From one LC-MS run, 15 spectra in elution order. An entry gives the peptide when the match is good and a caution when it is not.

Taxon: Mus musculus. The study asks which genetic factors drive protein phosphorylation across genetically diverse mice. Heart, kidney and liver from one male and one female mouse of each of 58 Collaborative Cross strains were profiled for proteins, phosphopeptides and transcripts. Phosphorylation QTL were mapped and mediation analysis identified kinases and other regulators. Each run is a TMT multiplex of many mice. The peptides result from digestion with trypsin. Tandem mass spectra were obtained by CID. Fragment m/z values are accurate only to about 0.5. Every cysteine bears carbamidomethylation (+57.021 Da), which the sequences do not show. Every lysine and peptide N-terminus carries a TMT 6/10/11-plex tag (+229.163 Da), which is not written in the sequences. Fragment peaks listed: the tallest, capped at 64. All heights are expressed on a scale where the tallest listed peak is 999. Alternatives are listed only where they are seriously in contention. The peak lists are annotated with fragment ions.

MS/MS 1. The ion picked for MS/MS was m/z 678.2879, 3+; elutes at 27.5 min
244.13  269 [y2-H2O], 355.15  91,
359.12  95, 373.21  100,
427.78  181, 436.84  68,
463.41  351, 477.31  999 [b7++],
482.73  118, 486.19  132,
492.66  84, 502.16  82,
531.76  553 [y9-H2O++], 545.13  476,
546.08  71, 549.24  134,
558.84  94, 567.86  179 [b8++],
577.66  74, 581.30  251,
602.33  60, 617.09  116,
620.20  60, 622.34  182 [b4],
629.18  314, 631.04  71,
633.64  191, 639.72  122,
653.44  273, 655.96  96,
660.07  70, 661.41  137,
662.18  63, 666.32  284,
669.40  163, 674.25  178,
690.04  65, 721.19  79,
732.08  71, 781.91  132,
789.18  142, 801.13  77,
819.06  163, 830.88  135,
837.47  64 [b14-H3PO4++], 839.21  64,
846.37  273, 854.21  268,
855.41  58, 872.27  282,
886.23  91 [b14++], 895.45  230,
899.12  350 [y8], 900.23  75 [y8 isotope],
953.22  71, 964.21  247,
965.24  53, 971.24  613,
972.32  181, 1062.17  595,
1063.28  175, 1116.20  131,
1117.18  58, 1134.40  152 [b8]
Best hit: GYATDEST[+79.9663]VS[+79.9663]SVQGSR - 20%; GYATDES[+79.9663]TVS[+79.9663]SVQGSR - 10%; GYATDEST[+79.9663]VSS[+79.9663]VQGSR - 10%; GY[+79.9663]ATDESTVS[+79.9663]SVQGSR - 10%
The doubt is over which residue is modified.
Measured neutral mass: 2031.842 Da

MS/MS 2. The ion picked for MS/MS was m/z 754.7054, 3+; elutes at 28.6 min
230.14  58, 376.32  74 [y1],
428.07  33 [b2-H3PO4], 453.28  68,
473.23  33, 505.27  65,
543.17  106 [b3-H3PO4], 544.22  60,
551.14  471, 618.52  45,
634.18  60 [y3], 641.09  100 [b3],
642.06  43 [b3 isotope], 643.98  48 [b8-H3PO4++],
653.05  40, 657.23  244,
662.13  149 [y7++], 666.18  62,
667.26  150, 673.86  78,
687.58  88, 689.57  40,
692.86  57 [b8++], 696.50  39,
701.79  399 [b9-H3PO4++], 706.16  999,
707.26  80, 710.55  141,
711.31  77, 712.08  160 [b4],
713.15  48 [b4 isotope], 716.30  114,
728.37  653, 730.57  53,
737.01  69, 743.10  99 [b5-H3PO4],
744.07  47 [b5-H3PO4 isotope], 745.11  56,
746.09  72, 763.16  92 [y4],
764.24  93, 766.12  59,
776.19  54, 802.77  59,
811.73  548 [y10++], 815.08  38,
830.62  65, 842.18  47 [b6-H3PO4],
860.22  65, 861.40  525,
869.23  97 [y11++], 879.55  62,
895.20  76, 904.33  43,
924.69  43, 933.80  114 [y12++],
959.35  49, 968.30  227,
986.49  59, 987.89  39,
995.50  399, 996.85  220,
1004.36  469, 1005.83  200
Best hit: S[+79.9663]EDAEVSKDEEEK - 99%
Intensity explained: 26%
Bond coverage: 9 of 12
Protein match: High mobility group nucleosome-binding domain-containing protein 5 (Hmgn5, Q9JL35)
Protein's organism: Mus musculus
Measured neutral mass: 2261.094 Da

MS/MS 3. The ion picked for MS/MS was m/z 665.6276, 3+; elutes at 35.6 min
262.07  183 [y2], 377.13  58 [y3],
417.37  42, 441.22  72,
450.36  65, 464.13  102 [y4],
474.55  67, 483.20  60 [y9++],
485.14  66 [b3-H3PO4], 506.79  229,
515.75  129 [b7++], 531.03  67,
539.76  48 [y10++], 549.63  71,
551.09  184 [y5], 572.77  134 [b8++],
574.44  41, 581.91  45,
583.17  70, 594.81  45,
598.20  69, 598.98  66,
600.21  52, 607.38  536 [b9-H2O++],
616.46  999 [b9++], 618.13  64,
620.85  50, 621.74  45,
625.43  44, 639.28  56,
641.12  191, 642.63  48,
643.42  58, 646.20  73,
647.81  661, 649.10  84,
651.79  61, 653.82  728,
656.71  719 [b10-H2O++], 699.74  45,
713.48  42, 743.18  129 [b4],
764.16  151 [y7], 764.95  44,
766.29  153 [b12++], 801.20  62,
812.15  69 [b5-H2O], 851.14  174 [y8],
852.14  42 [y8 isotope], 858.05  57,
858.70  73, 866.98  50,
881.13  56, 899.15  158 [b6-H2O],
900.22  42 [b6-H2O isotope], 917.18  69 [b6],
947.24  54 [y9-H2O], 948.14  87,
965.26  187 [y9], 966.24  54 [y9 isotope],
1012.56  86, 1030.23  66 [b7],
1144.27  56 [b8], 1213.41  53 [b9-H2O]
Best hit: SS[+79.9663]VCSSLNSVNSSDSR - 70%; S[+79.9663]SVCSSLNSVNSSDSR - 20%
The doubt is over which residue is modified.
Protein match: Protein MTSS 1 (Mtss1, Q8R1S4)
Protein's organism: Mus musculus
Measured neutral mass: 1993.861 Da

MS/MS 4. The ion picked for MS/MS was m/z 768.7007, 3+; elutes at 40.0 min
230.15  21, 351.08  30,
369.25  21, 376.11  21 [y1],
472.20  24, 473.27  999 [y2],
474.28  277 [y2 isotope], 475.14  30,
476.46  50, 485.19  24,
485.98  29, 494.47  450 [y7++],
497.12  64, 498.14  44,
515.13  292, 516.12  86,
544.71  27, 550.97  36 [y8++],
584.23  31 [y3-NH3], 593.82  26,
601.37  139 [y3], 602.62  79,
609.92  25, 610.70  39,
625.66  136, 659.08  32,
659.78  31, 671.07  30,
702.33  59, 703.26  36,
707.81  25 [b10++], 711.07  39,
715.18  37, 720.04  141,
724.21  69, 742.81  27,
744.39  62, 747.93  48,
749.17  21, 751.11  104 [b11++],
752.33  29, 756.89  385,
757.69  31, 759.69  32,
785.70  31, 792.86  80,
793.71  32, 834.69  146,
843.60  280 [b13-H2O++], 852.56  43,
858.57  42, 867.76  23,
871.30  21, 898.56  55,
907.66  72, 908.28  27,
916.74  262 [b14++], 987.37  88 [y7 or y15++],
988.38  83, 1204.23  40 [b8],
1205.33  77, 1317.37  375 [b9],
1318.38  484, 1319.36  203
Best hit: TQSSS[+79.9663]CEDLPSTTQPK - 35%; TQSS[+79.9663]SCEDLPSTTQPK - 30%; TQS[+79.9663]SSCEDLPSTTQPK - 20%
The doubt is over which residue is modified.
Protein match: Isoform 3 of Peripheral plasma membrane protein CASK (Cask, O70589-3)
Protein's organism: Mus musculus
Measured neutral mass: 2303.080 Da

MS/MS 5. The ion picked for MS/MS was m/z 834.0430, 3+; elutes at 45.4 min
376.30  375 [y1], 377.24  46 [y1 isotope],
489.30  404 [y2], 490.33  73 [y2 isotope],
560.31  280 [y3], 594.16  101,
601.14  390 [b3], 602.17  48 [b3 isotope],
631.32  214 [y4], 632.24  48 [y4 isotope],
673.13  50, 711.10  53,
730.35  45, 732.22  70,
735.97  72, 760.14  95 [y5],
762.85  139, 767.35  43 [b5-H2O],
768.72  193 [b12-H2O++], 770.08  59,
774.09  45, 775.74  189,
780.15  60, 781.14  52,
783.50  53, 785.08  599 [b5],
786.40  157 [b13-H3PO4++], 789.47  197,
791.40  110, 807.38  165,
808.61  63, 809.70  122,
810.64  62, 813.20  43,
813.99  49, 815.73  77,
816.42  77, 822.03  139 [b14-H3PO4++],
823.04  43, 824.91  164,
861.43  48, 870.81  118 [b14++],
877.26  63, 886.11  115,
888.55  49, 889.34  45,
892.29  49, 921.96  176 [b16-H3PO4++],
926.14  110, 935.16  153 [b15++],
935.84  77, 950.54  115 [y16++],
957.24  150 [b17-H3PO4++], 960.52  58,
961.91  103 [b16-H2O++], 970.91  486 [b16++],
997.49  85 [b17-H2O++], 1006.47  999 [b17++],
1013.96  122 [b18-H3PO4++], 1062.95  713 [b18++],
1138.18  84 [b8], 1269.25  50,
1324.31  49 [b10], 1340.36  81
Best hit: DQQPSGS[+79.9663]EGEDDDAEAALK - 85%; DQQPS[+79.9663]GSEGEDDDAEAALK - 10%
The doubt is over which residue is modified.
Intensity explained: 69%
Bond coverage: 9 of 18
Protein match: THUMP domain-containing protein 1 (Thumpd1, Q99J36)
Protein's organism: Mus musculus
Measured neutral mass: 2499.107 Da

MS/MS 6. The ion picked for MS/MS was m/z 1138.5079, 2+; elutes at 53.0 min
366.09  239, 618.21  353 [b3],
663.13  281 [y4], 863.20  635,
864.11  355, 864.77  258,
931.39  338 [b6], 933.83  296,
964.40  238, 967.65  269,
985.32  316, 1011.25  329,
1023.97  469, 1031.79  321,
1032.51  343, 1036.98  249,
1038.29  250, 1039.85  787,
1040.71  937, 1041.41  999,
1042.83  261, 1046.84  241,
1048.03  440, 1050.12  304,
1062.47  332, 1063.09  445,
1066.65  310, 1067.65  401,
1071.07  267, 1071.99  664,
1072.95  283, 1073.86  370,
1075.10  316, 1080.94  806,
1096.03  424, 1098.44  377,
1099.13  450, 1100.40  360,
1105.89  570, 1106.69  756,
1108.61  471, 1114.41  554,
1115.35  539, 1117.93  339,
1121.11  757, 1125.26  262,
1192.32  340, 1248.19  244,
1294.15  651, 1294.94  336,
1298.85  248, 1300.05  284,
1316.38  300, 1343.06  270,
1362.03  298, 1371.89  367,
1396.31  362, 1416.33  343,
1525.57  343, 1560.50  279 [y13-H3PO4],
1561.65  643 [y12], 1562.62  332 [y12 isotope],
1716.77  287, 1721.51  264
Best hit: DLCPSEAES[+79.9663]DAEAESK - 75%; DLCPS[+79.9663]EAESDAEAESK - 15%
The doubt is over which residue is modified.
Protein match: T-box transcription factor TBX3 (Tbx3, P70324)
Protein's organism: Mus musculus
Measured neutral mass: 2275.001 Da

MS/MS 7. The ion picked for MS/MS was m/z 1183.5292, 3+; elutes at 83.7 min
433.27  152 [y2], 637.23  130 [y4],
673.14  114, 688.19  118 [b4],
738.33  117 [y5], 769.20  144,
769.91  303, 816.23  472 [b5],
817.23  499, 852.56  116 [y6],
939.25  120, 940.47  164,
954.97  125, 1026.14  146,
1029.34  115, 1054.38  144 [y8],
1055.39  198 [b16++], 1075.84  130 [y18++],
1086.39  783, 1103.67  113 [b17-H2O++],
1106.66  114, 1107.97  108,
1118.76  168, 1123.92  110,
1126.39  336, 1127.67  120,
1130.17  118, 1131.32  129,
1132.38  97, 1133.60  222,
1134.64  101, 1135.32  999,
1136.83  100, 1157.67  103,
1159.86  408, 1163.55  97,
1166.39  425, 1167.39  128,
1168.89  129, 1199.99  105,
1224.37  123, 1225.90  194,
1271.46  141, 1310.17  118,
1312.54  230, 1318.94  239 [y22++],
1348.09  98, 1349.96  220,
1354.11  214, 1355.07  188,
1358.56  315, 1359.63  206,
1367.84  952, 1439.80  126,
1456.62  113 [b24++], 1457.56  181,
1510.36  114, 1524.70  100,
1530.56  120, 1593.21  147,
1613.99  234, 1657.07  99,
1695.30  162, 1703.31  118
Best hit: DLETQPNNEEENSDS[+79.9663]PDTGLDSNTGFGK - 65%; DLETQPNNEEENS[+79.9663]DSPDTGLDSNTGFGK - 20%
The doubt is over which residue is modified.
Protein match: RNA-binding region-containing protein 3 (Rnpc3, Q3UZ01)
Protein's organism: Mus musculus
Measured neutral mass: 3547.566 Da

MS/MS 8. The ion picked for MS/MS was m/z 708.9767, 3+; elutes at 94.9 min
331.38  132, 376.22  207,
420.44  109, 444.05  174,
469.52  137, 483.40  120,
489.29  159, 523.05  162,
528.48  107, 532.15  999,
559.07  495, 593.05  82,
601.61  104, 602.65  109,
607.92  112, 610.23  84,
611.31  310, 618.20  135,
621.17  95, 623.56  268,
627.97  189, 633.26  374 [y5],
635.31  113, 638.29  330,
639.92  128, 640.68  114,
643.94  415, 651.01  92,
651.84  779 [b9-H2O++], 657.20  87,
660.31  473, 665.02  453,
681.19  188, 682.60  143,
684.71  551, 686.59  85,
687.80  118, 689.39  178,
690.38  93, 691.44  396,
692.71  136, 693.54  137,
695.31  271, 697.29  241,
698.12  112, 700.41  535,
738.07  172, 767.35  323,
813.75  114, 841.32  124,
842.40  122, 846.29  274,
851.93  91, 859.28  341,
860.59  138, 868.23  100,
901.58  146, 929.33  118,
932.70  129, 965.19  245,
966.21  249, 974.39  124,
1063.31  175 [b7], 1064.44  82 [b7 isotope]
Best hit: LGS[+79.9663]SES[+79.9663]LPCTAEELSR - 25%; LGS[+79.9663]S[+79.9663]ESLPCTAEELSR - 25%; LGSS[+79.9663]ES[+79.9663]LPCTAEELSR - 20%
The doubt is over which residue is modified.
Measured neutral mass: 2123.908 Da

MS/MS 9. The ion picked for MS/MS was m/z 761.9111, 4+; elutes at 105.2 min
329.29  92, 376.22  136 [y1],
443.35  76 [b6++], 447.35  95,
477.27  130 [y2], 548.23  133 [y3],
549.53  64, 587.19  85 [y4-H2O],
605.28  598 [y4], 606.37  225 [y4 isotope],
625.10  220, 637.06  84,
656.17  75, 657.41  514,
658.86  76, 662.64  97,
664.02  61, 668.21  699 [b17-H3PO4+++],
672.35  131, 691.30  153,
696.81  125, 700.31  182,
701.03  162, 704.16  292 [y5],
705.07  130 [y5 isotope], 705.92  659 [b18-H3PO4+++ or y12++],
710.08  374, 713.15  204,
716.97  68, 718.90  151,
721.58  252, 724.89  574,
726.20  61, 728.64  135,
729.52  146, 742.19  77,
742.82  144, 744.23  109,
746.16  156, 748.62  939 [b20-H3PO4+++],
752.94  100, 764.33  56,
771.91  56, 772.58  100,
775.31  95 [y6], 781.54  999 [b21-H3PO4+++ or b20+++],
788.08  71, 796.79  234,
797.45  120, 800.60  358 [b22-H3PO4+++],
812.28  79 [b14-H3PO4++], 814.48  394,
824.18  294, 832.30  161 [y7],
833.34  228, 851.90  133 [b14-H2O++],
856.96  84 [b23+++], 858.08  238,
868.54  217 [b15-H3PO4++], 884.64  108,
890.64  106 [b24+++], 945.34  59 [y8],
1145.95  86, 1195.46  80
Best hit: SVRPTDSNVS[+79.9663]PAISIHEIGAVGATK - 45%; SVRPTDSNVSPAIS[+79.9663]IHEIGAVGATK - 45%; SVRPTDS[+79.9663]NVSPAISIHEIGAVGATK - 5%
The doubt is over which residue is modified.
Protein match: Phosphorylase b kinase regulatory subunit alpha, skeletal muscle isoform (Phka1, P18826)
Protein's organism: Mus musculus
Measured neutral mass: 3043.615 Da

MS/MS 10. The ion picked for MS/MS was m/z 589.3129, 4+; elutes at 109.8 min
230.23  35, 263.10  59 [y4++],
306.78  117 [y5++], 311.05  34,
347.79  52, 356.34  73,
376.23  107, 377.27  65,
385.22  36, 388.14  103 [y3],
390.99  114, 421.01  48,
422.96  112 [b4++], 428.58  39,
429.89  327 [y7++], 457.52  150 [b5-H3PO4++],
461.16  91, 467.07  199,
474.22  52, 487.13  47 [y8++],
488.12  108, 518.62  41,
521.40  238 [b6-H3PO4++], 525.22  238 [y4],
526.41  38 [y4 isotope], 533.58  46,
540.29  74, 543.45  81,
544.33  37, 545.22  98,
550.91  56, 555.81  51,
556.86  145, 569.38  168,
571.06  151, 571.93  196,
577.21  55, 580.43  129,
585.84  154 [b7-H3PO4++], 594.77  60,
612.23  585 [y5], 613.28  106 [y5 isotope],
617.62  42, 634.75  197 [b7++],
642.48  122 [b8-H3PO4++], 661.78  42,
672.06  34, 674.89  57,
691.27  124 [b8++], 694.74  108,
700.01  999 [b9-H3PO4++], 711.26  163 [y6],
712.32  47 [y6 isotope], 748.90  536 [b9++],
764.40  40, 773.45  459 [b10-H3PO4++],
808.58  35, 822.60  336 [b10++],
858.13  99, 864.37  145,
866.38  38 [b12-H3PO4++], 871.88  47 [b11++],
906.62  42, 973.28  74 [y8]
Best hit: SGKLS[+79.9663]QELDFVSHNVR - 85%; S[+79.9663]GKLSQELDFVSHNVR - 10%
The doubt is over which residue is modified.
Intensity explained: 64%
Bond coverage: 8 of 15
Protein match: Nucleobindin-1 (Nucb1, Q02819)
Protein's organism: Mus musculus
Measured neutral mass: 2353.222 Da

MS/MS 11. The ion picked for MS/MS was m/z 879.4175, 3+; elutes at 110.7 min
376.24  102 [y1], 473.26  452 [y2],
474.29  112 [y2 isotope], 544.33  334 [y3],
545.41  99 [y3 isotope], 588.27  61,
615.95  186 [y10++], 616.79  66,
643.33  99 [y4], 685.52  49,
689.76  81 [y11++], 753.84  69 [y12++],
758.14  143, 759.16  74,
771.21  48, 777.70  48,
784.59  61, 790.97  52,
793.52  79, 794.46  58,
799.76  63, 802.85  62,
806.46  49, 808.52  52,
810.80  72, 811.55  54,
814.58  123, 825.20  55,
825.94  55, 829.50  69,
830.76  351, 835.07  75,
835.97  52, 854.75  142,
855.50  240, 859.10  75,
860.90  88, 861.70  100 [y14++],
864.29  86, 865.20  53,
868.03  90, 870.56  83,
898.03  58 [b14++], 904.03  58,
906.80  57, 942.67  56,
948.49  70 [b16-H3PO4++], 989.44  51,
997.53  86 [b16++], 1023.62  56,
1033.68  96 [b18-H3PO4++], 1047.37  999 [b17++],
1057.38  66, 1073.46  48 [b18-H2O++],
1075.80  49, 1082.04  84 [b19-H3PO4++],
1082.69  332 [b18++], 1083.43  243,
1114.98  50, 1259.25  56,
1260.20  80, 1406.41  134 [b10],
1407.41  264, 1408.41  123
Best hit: APDM[+15.9949]S[+79.9663]SSEEFPSFGAQVAPK - 35%; APDM[+15.9949]SS[+79.9663]SEEFPSFGAQVAPK - 35%; APDM[+15.9949]SSS[+79.9663]EEFPSFGAQVAPK - 25%
The doubt is over which residue is modified.
Protein match: Vigilin (Hdlbp, Q8VDJ3)
Protein's organism: Mus musculus
Measured neutral mass: 2635.231 Da

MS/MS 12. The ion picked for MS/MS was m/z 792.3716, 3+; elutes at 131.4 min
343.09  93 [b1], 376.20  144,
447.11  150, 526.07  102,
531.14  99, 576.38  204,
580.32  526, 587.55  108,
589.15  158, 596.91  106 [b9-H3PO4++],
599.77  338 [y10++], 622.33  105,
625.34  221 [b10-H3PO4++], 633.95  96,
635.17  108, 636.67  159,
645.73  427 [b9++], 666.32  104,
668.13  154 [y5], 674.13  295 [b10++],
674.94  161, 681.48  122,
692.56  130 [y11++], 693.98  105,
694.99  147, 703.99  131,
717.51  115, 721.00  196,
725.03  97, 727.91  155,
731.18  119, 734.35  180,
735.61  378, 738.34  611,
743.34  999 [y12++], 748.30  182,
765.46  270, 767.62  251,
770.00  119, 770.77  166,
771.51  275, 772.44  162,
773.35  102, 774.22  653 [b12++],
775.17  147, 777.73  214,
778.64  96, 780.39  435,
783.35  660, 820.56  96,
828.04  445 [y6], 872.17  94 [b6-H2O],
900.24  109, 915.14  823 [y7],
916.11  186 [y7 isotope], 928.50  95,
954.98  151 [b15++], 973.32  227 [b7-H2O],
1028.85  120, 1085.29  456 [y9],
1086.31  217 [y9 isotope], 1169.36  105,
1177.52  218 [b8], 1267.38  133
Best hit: LPEGS[+79.9663]PTWLGISCNSYER - 95%
Intensity explained: 43%
Bond coverage: 10 of 17
Protein match: NGFI-A-binding protein 1 (Nab1, Q61122)
Protein's organism: Mus musculus
Measured neutral mass: 2374.093 Da

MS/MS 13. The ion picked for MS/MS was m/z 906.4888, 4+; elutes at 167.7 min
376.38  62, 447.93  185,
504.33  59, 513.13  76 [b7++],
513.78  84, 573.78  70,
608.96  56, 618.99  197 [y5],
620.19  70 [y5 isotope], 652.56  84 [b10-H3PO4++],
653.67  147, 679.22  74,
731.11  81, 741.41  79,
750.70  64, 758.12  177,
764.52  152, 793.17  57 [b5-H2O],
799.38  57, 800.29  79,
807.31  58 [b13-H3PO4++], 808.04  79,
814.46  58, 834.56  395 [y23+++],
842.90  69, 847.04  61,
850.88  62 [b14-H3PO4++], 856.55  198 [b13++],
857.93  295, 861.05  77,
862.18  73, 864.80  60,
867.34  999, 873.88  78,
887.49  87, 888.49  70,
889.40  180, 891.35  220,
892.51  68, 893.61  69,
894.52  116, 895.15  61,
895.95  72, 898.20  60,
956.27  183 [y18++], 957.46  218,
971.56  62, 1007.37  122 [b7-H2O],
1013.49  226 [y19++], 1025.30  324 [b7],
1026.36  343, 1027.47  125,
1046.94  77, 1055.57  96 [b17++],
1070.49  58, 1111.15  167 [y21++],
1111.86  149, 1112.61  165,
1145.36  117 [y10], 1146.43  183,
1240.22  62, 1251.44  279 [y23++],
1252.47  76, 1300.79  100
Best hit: HPPSYTLPLS[+79.9663]PVLSPTLPAEAPTTQVPHLPR - 75%; HPPS[+79.9663]YTLPLSPVLSPTLPAEAPTTQVPHLPR - 10%
The doubt is over which residue is modified.
Protein match: mRNA-decapping enzyme 1A (Dcp1a, Q91YD3)
Protein's organism: Mus musculus
Measured neutral mass: 3621.926 Da

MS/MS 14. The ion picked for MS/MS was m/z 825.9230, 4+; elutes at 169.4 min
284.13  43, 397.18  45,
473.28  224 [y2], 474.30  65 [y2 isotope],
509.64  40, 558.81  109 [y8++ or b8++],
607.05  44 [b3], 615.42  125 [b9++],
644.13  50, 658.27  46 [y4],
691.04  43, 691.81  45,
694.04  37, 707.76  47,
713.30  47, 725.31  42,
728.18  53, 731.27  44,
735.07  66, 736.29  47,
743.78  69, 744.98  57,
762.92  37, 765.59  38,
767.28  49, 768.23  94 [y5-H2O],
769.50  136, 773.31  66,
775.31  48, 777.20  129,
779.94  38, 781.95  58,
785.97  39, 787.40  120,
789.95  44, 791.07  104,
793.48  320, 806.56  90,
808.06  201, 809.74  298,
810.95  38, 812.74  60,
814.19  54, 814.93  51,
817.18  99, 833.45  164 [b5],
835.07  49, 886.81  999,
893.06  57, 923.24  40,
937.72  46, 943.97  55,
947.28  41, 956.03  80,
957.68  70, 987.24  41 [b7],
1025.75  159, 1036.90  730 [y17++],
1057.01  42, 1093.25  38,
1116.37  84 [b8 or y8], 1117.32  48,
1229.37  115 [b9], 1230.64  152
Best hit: LS[+79.9663]PPEPGEIPIDAPDALYVACQGQPK - 90%
Intensity explained: 28%
Bond coverage: 6 of 25
Protein match: Histone-lysine N-methyltransferase 2D (Kmt2d, Q6PDK2)
Protein's organism: Mus musculus
Measured neutral mass: 3299.663 Da

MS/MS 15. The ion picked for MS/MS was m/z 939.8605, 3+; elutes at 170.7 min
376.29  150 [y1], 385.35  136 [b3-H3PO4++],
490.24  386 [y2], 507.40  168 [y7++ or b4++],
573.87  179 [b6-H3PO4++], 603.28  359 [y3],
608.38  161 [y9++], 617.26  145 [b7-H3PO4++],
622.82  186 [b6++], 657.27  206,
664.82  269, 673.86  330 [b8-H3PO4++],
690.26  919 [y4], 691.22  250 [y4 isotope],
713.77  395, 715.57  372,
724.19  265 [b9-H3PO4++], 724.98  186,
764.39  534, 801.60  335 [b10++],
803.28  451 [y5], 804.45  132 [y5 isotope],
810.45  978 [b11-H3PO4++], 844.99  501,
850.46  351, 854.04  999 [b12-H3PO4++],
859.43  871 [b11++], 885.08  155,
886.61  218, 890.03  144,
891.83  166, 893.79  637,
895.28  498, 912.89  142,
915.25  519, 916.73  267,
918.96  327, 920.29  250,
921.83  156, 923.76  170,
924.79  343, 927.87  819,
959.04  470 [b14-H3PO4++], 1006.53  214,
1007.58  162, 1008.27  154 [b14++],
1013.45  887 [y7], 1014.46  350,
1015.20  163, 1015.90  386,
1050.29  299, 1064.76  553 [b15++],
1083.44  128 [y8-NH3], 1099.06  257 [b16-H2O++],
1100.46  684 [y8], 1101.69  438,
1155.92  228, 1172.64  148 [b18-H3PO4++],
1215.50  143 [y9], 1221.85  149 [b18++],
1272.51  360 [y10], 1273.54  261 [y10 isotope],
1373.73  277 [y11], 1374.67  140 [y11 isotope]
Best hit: KLS[+79.9663]FTESLTGDSPLLSLNK - 80%; KLSFT[+79.9663]ESLTGDSPLLSLNK - 15%
The doubt is over which residue is modified.
Protein match: Nuclear factor NF-kappa-B p105 subunit (Nfkb1, P25799)
Protein's organism: Mus musculus
Measured neutral mass: 2816.560 Da